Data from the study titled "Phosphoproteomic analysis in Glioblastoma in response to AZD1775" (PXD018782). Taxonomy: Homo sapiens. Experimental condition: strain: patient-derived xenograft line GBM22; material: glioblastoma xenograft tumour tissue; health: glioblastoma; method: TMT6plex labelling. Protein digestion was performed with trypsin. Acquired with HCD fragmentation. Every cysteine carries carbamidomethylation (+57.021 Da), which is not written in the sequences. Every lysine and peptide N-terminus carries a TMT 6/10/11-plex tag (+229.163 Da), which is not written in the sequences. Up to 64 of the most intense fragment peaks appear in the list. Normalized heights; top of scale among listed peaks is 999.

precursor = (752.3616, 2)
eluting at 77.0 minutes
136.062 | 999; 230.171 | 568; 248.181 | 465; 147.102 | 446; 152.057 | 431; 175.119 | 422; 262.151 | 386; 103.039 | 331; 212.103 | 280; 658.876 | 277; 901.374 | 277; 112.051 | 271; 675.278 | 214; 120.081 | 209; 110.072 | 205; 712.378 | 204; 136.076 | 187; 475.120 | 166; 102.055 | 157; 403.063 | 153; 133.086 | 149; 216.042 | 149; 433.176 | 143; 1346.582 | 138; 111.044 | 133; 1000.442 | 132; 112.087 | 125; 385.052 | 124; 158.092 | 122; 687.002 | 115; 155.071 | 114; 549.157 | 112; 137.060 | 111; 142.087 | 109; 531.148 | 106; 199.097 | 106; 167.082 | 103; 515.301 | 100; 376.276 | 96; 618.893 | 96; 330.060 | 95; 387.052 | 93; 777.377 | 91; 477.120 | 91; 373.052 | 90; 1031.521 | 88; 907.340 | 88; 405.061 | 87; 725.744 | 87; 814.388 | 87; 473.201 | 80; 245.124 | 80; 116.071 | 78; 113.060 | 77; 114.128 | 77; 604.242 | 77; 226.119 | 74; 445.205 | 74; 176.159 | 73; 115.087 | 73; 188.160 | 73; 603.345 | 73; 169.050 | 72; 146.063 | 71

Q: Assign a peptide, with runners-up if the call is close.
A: Y[Phospho]MAPEVLESR (99%)

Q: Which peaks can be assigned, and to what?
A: 175.119 is y1, 262.151 is y2, 603.345 is y5, 1031.521 is y9, 473.201 is b1, 604.242 is b2, 675.278 is b3, 901.374 is b5, 1000.442 is b6, 158.092 is y1-NH3, 245.124 is y2-NH3, 445.205 is a1, 102.055 is E immonium, 112.087 is R-NH3 immonium, 136.076 is Y immonium, 216.042 is Y(ph) immonium, 230.171 is cleaved tag

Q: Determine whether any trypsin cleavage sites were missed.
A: Missed cleavages: none.

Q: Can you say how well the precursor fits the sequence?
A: A theoretical m/z of 752.3594 puts the error at +2.9 ppm.